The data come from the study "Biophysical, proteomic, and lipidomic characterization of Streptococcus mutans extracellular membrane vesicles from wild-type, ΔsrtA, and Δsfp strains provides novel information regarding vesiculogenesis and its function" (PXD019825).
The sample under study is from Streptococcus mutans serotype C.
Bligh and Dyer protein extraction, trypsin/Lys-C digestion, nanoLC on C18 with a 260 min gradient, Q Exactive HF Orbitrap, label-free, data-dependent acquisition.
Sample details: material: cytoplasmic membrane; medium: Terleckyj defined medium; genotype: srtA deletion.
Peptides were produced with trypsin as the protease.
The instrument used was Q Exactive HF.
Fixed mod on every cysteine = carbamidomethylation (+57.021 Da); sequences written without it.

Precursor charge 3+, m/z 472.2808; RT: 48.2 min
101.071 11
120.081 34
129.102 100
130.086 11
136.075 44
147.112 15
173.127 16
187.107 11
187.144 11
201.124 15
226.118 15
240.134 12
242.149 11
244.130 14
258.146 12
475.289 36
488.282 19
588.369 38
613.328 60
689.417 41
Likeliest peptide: KQLQDLTLSLQK 90%
Mods: none
Precursor error: +1.0 ppm
Cleavages seen: 5 of 11
Organism: Streptococcus mutans
Observed mass: 1413.821 Da
Annotated peaks: 101.071: immonium Q, 120.081: b2-H2O²⁺, 129.102: y1-H2O, 130.086: y1-NH3, 147.112: y1, 173.127: LS-CO internal, 201.124: LS internal, 240.134: b2-NH3, 242.149: QL internal, 258.146: y2-NH3, 475.289: y4, 588.369: y5, 613.328: b5, 689.417: y6